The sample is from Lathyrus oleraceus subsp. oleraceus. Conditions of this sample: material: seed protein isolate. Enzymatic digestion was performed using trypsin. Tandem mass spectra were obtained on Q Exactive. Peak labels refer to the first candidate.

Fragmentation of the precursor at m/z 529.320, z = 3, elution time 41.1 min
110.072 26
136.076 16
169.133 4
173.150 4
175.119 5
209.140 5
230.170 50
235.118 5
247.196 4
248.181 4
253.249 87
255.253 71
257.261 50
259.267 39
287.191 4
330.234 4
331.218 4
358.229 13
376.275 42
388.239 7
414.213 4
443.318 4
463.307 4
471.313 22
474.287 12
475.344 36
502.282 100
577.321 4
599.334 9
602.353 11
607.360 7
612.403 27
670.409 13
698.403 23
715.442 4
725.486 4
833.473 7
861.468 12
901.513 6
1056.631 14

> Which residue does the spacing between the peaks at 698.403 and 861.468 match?
Peak-to-peak difference 163.065; matches tyrosine (Y), residue mass 163.063.

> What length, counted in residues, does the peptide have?
Residues: 10.

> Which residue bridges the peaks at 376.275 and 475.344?
Measured gap 99.069 versus residue mass 99.068: a match to valine (V).

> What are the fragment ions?
376.275 (y1), 475.344 (y2), 612.403 (y3), 725.486 (y4), 331.218 (b1), 388.239 (b2), 502.282 (b3), 599.334 (b4), 698.403 (b5), 861.468 (b6), 474.287 (a3), 670.409 (a5), 833.473 (a6), 414.213 (int YLH), 110.072 (immonium H), 136.076 (immonium Y), 230.170 (intact tag)

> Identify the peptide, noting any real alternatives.
[+229.1629]-TGNPVYLHVK[+229.1629] (99%)

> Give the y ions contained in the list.
y1, y2, y3 and y4.

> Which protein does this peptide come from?
Ubiquitin carboxyl-terminal hydrolase (KIW84_056941, A0A9D5AN76, Pisum sativum), residues 60 to 69.

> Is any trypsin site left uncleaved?
Zero missed sites.